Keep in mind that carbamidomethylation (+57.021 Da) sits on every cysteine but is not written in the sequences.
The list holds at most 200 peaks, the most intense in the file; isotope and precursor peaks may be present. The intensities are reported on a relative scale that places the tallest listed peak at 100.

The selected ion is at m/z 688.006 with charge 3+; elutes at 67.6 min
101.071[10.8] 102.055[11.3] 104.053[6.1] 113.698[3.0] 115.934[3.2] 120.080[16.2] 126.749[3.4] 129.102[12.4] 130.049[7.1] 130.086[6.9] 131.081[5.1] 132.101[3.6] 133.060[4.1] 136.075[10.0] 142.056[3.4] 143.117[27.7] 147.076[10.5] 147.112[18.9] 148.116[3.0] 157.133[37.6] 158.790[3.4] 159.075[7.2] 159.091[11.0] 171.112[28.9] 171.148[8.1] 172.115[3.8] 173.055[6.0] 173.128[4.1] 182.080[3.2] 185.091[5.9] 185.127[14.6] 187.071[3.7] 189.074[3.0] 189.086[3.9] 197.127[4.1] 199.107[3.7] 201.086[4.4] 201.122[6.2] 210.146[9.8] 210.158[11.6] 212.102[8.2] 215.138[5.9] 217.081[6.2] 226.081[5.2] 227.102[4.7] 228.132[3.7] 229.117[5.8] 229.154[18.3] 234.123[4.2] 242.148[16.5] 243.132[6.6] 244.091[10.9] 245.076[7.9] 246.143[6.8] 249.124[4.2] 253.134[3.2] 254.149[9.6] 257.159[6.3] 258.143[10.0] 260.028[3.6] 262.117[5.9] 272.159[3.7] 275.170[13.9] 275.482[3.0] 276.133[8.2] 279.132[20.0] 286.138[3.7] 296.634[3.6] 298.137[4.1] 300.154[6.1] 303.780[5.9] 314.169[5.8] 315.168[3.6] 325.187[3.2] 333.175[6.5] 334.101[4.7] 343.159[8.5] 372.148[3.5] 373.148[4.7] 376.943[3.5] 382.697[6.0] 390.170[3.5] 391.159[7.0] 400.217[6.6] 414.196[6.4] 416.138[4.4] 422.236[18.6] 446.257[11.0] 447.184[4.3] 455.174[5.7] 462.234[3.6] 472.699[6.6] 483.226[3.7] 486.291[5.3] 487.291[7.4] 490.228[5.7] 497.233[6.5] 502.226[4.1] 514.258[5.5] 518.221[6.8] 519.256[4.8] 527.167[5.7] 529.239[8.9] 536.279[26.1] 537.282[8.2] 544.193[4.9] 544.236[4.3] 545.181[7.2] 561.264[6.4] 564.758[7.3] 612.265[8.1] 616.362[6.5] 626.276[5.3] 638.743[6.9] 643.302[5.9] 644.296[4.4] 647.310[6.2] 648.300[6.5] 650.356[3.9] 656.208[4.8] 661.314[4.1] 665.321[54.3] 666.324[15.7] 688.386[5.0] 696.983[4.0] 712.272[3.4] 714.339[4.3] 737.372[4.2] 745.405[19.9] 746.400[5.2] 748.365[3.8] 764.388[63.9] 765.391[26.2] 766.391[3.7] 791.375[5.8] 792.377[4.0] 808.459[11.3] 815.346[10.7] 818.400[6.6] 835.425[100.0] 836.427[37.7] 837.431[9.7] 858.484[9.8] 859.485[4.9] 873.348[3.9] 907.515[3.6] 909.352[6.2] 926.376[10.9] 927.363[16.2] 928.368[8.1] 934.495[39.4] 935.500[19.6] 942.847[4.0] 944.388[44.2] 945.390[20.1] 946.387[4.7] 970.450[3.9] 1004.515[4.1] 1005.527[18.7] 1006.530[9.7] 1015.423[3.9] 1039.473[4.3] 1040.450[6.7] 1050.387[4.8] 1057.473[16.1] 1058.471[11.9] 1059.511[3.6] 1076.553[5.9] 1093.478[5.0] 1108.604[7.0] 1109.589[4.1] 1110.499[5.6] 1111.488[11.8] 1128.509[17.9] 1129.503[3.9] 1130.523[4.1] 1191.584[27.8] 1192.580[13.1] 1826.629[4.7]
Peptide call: ASLQNEGDELAVAVENFQK (confident, 99%)
Modifications: none
Chemical formula: C88H140N24O33
Share of listed intensity explained: 65%
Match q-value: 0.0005
Observed mass: 2060.996 Da
Peak annotations:
- y1, 147.112
- y2, 275.170
- y3, 422.236
- y4, 536.279
- y5, 665.321
- y6, 764.388
- y6^2, 382.697
- y7, 835.425
- y8, 934.495
- y9, 1005.527
- b2, 159.075
- b3, 272.159
- b4, 400.217
- b5, 514.258
- b6, 643.302
- b8, 815.346
- b9, 944.388
- b10, 1057.473
- b11, 1128.509
- y1-H2O, 129.102
- y1-NH3, 130.086
- y2-H2O, 257.159
- y2-NH3, 258.143
- y4-NH3, 519.256
- y5-H2O, 647.310
- y5-NH3, 648.300
- y7-NH3, 818.400
- b3-H2O, 254.149
- b5-NH3, 497.233
- b6-NH3, 626.276
- b9-H2O, 926.376
- b9-NH3, 927.363
- b10-NH3, 1040.450
- b11-H2O, 1110.499
- b11-NH3, 1111.488
- a2, 131.081
- AV-CO internal, 143.117
- LA-CO internal, 157.133
- AV internal, 171.112
- GD internal, 173.055
- SL-CO internal, 173.128
- LA internal, 185.127
- EG internal, 187.071
- SL internal, 201.122
- EL-CO internal, 215.138
- DE-CO internal, 217.081
- NE-H2O internal, 226.081
- VE internal, 229.117
- NF-CO internal, 234.123
- LQ internal, 242.148
- EL internal, 243.132
- NE internal, 244.091
- DE internal, 245.076
- NF internal, 262.117
- FQ internal, 276.133
- AVE internal, 300.154
- ELA internal, 314.169
- VEN internal, 343.159
- QNE internal, 372.148
- ENF-H2O internal, 373.148
- ENF internal, 391.159
- AVEN internal, 414.196
- NEGD internal, 416.138
- VENF internal, 490.228
- Q immonium, 101.071
- E immonium, 102.055
- F immonium, 120.080
- y1+i, 148.116
- AV internal+i, 172.115
- y4+i, 537.282
- y5+i, 666.324
- y6+i, 765.391
- y6+2i, 766.391
- y7+i, 836.427
- y7+2i, 837.431
- b9-NH3+i, 928.368
- y8+i, 935.500
- b9+i, 945.390
- b9+2i, 946.387
- y9+i, 1006.530
- b10+i, 1058.471
- b11+i, 1129.503

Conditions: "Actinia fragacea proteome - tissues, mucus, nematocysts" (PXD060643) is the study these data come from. The sample analysed here came from Actinia fragacea. Conditions of this sample: extract: SDT buffer protein extract, trypsin digest. The digestion used trypsin. Which instrument and fragmentation? Q Exactive HF and HCD.